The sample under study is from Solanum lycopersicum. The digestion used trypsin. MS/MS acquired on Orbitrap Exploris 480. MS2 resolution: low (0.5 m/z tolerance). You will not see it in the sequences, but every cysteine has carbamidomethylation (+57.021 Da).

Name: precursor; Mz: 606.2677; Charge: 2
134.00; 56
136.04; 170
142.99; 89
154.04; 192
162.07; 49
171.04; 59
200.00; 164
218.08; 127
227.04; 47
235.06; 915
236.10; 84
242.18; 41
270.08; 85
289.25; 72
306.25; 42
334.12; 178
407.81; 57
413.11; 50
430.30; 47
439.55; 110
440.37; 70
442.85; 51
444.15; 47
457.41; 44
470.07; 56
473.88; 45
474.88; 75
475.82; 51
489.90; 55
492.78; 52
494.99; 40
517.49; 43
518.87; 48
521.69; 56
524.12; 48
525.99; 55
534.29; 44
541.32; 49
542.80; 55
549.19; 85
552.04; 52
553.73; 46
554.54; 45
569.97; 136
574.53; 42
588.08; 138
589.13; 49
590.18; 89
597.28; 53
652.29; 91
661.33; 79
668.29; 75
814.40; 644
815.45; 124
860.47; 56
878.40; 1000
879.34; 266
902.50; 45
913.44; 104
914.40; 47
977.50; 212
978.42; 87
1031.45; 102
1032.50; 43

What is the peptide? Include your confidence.
SM[+15.9949]VPESM[+15.9949]EAAK (0.99)

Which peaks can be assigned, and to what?
  218.08 y2
  235.06 b2
  289.25 y3
  306.25 a3
  334.12 b3
  413.11 b4-H2O
  439.55 y8^2+
  597.28 parent-H2O^2+
  652.29 y6
  860.47 y8-H2O
  878.40 y8
  879.34 y8 M+1
  977.50 y9
  978.42 y9 M+1